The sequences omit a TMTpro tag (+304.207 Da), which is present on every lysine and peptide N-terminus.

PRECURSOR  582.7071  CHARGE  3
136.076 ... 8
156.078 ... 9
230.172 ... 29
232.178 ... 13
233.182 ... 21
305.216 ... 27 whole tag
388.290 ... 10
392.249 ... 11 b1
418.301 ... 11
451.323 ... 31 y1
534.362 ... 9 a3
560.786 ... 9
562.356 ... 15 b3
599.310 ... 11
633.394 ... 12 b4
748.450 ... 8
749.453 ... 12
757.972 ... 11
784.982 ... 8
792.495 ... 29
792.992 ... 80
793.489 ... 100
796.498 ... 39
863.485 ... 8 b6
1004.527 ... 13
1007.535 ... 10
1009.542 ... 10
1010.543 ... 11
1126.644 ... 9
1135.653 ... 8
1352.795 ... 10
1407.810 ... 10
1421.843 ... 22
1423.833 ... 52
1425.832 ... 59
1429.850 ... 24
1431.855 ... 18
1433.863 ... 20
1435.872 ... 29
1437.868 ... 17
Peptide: SGLATEKK
Confidence: 90%
Monoisotopic mass: 1745.0869 Da
Intensity explained: 13%
From protein: Cytoskeleton-associated protein 5 (Ckap5, A2AGT5)
Position in protein: 505-512
Protein's organism: Mus musculus
Stretches of unproven order: G2-L3, T5-E6

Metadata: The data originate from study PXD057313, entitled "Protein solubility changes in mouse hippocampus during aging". Sample source (organism): Mus musculus. The sample: run type: fraction series; material: hippocampus; fraction: 8. Protease: trypsin. Instrument: Orbitrap Exploris 480; fragmentation: HCD.